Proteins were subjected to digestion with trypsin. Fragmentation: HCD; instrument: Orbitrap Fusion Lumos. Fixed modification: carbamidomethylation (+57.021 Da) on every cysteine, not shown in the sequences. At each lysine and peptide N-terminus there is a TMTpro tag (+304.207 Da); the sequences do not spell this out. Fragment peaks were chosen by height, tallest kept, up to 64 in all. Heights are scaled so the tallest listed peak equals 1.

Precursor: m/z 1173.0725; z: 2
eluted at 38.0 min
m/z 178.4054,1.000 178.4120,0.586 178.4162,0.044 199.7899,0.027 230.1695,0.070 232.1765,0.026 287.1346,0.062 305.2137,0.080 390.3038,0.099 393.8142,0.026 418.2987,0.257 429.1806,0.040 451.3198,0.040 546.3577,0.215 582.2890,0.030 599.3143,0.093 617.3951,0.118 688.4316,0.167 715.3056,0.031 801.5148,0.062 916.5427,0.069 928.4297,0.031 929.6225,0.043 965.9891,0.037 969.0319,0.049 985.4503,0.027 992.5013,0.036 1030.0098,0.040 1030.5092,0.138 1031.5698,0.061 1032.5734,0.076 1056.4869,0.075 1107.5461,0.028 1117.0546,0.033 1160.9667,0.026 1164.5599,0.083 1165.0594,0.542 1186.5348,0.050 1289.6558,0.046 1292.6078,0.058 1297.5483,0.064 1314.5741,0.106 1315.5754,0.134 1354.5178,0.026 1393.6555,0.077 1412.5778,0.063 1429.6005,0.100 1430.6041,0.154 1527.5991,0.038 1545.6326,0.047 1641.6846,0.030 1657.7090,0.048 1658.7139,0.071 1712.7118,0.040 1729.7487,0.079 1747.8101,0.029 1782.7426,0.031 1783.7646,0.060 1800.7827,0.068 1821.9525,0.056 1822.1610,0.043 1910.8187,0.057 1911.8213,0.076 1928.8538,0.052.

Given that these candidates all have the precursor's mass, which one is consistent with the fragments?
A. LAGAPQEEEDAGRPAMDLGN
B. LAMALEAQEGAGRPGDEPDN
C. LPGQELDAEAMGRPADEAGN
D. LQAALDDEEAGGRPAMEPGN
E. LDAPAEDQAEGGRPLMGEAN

Candidate D: LQAALDDEEAGGRPAMEPGN. Per candidate, the matched b and y ions number 3 for A, 2 for B, 1 for C, 17 for D and 1 for E.

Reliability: 0.99
Interpreted peaks: 418.30 = b1 | 546.36 = b2 | 688.43 = b4 | 1430.60 = y14 13C | 1315.58 = y13 13C | 617.40 = b3 | 1314.57 = y13 | 1429.60 = y14 | 390.30 = a1 | 1164.56 = precursor-NH3^2+ | 305.21 = tag ion | 1032.57 = b7 13C | 1911.82 = y19-NH3 13C | 1056.49 = y11 | 1658.71 = y16 13C | 916.54 = b6 | 1297.55 = y13-NH3 | 1412.58 = y14-NH3 | 287.13 = y3 | 801.51 = b5 | 1031.57 = b7 | 1910.82 = y19-NH3 | 1657.71 = y16 | 1289.66 = b9 | 1030.01 = b17^2+ | 429.18 = internal PAME | 1527.60 = y15-NH3 | 928.43 = y9 | 715.31 = y7 | 985.45 = y10